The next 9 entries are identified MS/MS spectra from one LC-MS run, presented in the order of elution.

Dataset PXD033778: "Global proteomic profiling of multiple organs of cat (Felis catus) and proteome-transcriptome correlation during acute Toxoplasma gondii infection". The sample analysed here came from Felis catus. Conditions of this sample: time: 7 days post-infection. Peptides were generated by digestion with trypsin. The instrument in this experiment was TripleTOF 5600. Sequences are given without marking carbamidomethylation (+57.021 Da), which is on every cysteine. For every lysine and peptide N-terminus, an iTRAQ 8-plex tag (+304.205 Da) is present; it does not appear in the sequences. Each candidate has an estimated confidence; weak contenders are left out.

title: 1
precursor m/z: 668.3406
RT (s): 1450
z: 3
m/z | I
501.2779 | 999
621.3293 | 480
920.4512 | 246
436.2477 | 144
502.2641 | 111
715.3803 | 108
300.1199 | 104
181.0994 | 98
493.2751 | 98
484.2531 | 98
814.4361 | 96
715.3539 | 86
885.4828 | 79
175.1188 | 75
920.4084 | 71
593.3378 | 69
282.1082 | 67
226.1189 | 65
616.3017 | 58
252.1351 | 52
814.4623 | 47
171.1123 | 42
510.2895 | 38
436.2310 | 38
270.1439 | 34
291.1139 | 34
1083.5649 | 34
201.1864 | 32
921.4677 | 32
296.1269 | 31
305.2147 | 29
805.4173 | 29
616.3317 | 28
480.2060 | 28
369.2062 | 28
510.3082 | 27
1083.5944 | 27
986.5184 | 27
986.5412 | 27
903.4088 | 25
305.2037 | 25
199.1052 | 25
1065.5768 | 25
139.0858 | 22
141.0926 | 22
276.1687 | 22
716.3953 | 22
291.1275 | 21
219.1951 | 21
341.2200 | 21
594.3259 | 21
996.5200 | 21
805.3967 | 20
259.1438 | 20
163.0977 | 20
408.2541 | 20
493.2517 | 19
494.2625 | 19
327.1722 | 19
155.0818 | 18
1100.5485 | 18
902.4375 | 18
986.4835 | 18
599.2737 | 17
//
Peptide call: MGQPSDPTAVVDPQTR
ID confidence: near certain
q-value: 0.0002
Neutral mass: 2002.000 Da
Peak assignments: y1 at 175.1188 | y2 at 276.1687 | y4 at 501.2779 | y5 at 616.3017 | y6 at 715.3803 | y7 at 814.4361 | y8 at 885.4828 | y9 at 986.5184 | y10 at 1083.5649 | b1 at 436.2477 | b2 at 493.2751 | b3 at 621.3293 | b5 at 805.4173 | b6 at 920.4512 | y2-NH3 at 259.1438 | y4-NH3 at 484.2531 | y5-NH3 at 599.2737 | y10-H2O at 1065.5768 | b6-H2O at 902.4375 | b6-NH3 at 903.4088 | b8-H2O at 1100.5485 | a1 at 408.2541 | a3 at 593.3378 | internal-AV at 171.1123 | internal-QP at 226.1189 | internal-PTA-H2O at 252.1351 | internal-PTA at 270.1439 | internal-PSD-H2O at 282.1082 | internal-PSD at 300.1199 | whole tag at 305.2147

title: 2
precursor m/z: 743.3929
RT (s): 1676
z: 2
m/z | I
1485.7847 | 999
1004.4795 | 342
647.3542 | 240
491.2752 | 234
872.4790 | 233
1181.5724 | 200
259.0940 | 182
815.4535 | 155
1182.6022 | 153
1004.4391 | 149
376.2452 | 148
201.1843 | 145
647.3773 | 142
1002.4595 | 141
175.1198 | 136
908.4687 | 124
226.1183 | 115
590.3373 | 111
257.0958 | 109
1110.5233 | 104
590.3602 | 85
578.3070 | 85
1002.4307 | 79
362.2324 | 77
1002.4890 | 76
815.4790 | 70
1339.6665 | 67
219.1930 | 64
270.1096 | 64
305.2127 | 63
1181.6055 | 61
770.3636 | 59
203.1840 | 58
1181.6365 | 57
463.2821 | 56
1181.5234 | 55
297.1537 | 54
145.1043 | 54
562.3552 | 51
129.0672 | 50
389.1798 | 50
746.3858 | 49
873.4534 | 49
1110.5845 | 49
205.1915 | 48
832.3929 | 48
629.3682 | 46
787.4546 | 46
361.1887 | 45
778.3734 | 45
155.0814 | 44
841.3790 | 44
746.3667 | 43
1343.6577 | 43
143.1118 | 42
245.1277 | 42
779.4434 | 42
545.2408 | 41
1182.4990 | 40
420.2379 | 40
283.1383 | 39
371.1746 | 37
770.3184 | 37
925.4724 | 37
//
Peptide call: ASDEAFLSVSR
ID confidence: very likely
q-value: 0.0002
Neutral mass: 1484.771 Da
Peak assignments: y1 at 175.1198 | y7 at 779.4434 | y8 at 908.4687 | y10 at 1110.5233 | b1 at 376.2452 | b2 at 463.2821 | b3 at 578.3070 | b5 at 778.3734 | b6 at 925.4724 | y2-NH3 at 245.1277 | precursor at 1485.7847 | whole tag at 305.2127

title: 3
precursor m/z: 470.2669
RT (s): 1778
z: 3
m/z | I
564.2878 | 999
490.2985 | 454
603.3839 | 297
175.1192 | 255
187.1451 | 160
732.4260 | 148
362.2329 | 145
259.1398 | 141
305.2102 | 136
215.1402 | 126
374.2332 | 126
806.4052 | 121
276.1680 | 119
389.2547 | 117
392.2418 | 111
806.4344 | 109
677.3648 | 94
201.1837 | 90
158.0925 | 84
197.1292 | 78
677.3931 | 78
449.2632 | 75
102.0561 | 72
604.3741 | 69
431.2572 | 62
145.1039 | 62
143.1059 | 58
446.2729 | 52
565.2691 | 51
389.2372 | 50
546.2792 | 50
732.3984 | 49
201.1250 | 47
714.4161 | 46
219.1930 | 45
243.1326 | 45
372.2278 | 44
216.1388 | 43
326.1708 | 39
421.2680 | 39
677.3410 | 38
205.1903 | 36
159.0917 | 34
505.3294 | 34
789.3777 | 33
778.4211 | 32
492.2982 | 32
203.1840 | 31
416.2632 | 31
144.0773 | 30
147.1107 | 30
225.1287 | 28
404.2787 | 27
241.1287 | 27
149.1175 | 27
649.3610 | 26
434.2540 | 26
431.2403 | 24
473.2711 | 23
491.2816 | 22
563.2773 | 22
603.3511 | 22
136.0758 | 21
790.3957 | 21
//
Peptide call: GSDLEITLTR
ID confidence: near certain
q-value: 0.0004
Neutral mass: 1407.779 Da
Peak assignments: y1 at 175.1192 | y2 at 276.1680 | y3 at 389.2547 | y4 at 490.2985 | y5 at 603.3839 | y6 at 732.4260 | b1 at 362.2329 | b2 at 449.2632 | b3 at 564.2878 | b4 at 677.3648 | b5 at 806.4052 | y1-NH3 at 158.0925 | y2-NH3 at 259.1398 | y3-NH3 at 372.2278 | y4-NH3 at 473.2711 | y6-H2O at 714.4161 | b2-H2O at 431.2572 | b3-H2O at 546.2792 | a2 at 421.2680 | a5 at 778.4211 | internal-IT-CO at 187.1451 | internal-IT-H2O at 197.1292 | internal-IT at 215.1402 | internal-LE at 243.1326 | immonium E at 102.0561 | whole tag at 305.2102

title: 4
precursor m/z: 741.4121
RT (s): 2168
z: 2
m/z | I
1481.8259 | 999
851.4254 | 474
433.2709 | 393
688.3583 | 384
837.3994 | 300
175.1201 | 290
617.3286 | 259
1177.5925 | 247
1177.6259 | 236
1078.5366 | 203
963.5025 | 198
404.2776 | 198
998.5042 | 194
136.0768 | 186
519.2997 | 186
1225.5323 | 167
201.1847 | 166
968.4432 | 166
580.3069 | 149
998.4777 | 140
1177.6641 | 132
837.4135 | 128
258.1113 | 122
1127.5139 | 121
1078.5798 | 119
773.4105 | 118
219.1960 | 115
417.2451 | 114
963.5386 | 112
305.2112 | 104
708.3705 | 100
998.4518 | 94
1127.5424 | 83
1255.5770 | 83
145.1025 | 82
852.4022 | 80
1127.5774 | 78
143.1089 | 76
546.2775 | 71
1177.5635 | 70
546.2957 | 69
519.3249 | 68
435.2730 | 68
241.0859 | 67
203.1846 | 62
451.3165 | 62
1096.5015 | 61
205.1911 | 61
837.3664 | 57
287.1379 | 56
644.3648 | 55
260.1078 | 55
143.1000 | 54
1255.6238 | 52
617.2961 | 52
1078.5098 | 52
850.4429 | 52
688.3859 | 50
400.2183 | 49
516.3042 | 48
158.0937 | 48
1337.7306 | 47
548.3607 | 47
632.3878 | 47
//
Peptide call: VDIAQSELFR
ID confidence: very likely
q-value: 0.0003
Neutral mass: 1480.810 Da
Peak assignments: y1 at 175.1201 | y3 at 435.2730 | y7 at 850.4429 | y8 at 963.5386 | y9 at 1078.5366 | b1 at 404.2776 | b2 at 519.2997 | b3 at 632.3878 | y1-NH3 at 158.0937 | y4-H2O at 546.2957 | precursor at 1481.8259 | whole tag at 305.2112

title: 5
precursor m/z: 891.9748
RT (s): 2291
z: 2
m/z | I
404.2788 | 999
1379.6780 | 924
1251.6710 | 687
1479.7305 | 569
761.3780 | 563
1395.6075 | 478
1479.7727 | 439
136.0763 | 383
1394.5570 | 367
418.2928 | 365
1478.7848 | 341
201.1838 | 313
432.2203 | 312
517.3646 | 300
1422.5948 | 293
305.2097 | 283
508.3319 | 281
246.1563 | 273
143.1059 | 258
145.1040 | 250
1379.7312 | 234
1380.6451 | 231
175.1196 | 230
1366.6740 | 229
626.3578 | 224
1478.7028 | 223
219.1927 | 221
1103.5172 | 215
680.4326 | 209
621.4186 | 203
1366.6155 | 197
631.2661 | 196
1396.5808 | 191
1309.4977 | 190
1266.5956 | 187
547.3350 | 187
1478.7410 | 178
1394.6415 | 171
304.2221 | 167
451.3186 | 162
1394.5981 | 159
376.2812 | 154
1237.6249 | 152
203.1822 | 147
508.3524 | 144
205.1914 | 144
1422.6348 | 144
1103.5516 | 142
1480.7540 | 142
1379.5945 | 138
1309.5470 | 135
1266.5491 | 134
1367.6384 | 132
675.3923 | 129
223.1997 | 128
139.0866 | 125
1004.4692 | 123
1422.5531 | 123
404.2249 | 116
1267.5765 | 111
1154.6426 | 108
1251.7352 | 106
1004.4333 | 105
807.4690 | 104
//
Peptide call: VLYVQDSLEGEAR
ID confidence: near certain
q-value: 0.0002
Neutral mass: 1781.935 Da
Peak assignments: y1 at 175.1196 | y2 at 246.1563 | y4 at 432.2203 | y7 at 761.3780 | y9 at 1004.4692 | y11 at 1266.5956 | y12 at 1379.6780 | b1 at 404.2788 | b2 at 517.3646 | b3 at 680.4326 | immonium Y at 136.0763

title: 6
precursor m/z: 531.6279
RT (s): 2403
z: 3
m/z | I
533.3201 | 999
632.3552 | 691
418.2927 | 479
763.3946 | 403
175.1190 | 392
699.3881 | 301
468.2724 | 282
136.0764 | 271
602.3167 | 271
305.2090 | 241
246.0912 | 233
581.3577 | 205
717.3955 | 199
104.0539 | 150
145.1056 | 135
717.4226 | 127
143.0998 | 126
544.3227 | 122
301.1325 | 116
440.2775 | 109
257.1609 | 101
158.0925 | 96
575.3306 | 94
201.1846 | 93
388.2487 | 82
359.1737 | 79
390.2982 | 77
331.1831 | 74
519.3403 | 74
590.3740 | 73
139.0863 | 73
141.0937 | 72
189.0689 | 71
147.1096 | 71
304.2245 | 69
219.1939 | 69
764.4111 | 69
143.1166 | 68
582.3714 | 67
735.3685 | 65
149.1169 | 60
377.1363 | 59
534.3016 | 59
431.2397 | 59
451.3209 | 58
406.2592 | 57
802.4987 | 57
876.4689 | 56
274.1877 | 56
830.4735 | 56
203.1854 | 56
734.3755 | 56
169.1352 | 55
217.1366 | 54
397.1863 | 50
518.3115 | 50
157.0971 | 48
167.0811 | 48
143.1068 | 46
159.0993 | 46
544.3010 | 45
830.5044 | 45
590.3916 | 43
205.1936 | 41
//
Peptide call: IDPSIMGGMIVR
ID confidence: near certain
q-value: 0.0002
Neutral mass: 1591.862 Da
Peak assignments: y1 at 175.1190 | y2 at 274.1877 | y4 at 518.3115 | y5 at 575.3306 | y6 at 632.3552 | y7 at 763.3946 | y8 at 876.4689 | b1 at 418.2927 | b2 at 533.3201 | b4 at 717.3955 | b5 at 830.5044 | y1-NH3 at 158.0925 | y2-NH3 at 257.1609 | b4-H2O at 699.3881 | a1 at 390.2982 | a5 at 802.4987 | internal-MG at 189.0689 | internal-MGG at 246.0912 | internal-IMGG at 359.1737 | immonium M at 104.0539

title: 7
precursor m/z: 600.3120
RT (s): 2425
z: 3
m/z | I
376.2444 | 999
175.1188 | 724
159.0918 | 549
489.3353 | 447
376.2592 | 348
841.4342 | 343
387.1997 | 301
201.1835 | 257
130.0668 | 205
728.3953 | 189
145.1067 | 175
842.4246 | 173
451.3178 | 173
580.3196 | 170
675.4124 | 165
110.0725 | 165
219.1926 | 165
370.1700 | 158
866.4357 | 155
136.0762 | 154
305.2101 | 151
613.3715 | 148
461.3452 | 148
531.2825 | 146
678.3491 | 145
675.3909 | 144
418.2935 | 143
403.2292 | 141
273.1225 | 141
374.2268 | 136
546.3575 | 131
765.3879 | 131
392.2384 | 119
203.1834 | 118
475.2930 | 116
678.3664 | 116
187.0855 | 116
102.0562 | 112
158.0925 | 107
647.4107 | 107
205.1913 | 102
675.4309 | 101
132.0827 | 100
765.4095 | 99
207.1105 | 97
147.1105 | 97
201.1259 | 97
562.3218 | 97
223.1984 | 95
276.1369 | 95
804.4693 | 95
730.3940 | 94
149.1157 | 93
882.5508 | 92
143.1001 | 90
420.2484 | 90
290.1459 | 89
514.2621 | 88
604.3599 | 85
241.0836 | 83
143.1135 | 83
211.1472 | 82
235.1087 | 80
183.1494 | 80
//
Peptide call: ALWEETSFQLDR
ID confidence: near certain
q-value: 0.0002
Neutral mass: 1797.914 Da
Peak assignments: y1 at 175.1188 | y2 at 290.1459 | y3 at 403.2292 | y4 at 531.2825 | y6 at 765.3879 | y7 at 866.4357 | b2 at 489.3353 | b3 at 675.4124 | y1-NH3 at 158.0925 | y2-NH3 at 273.1225 | y4-NH3 at 514.2621 | internal-SF-CO at 207.1105 | internal-SF at 235.1087 | immonium E at 102.0562 | immonium W at 159.0918 | whole tag at 305.2101
Another precursor seems to contribute: STSFNVQDLLPDR (3+, m/z 599.32): y3 at 387.1997 | b3 at 580.3196 | y6 at 728.3953 | b5 at 841.4342

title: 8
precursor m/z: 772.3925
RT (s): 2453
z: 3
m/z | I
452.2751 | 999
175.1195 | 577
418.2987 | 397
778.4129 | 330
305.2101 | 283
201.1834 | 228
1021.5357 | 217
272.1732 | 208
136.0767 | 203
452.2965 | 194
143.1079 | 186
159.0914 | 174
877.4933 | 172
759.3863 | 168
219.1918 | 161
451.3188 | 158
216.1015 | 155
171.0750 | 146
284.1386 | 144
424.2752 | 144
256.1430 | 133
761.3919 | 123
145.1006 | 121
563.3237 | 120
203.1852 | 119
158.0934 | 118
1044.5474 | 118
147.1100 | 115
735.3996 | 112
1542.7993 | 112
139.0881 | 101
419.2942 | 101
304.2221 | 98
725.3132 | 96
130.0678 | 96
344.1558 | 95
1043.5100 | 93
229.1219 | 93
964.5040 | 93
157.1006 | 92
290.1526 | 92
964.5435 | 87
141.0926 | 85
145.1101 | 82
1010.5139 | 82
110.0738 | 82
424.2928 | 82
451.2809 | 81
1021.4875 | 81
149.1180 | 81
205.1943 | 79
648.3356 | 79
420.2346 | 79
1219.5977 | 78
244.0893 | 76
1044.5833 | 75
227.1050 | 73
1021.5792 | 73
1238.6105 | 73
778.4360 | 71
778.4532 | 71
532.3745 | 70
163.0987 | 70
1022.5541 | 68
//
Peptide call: FPWTNENTGSVSQQFIR
ID confidence: near certain
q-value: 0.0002
Neutral mass: 2314.156 Da
Peak assignments: y1 at 175.1195 | y4 at 563.3237 | y6 at 778.4129 | y7 at 877.4933 | y8 at 964.5040 | y9 at 1021.5357 | b1 at 452.2751 | b3 at 735.3996 | y1-NH3 at 158.0934 | y6-NH3 at 761.3919 | y11-NH3 at 1219.5977 | a1 at 424.2928 | internal-SQQ at 344.1558 | immonium W at 159.0914 | whole tag at 305.2101

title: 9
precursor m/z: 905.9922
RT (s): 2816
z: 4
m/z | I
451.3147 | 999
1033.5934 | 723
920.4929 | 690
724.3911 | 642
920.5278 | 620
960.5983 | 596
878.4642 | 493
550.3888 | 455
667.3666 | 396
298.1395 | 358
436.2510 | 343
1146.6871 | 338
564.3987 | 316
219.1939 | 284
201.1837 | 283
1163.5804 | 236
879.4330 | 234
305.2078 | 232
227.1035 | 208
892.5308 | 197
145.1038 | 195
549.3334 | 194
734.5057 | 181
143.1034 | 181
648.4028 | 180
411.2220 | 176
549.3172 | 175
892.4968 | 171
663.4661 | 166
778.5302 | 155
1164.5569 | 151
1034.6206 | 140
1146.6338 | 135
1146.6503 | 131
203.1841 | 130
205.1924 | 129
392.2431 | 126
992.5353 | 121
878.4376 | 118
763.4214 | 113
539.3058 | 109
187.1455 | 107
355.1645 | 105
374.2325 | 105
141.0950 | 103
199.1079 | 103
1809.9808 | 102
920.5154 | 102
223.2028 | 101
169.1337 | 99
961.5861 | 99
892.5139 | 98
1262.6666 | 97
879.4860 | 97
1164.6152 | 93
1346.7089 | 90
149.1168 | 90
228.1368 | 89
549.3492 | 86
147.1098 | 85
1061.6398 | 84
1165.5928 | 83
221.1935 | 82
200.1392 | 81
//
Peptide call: SFQGPVLIGSSQGGVNIEDVAAETPEAIVK
ID confidence: very likely
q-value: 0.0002
Neutral mass: 3619.940 Da
Peak assignments: y1 at 451.3147 | y2 at 550.3888 | y3 at 663.4661 | y4 at 734.5057 | y6 at 960.5983 | y7 at 1061.6398 | b1 at 392.2431 | b2 at 539.3058 | b3 at 667.3666 | b4 at 724.3911 | b6 at 920.5154 | b7 at 1033.5934 | b8 at 1146.6871 | y16-H2O^2+ at 992.5353 | a6 at 892.5139 | internal-PEA at 298.1395 | internal-PEAI at 411.2220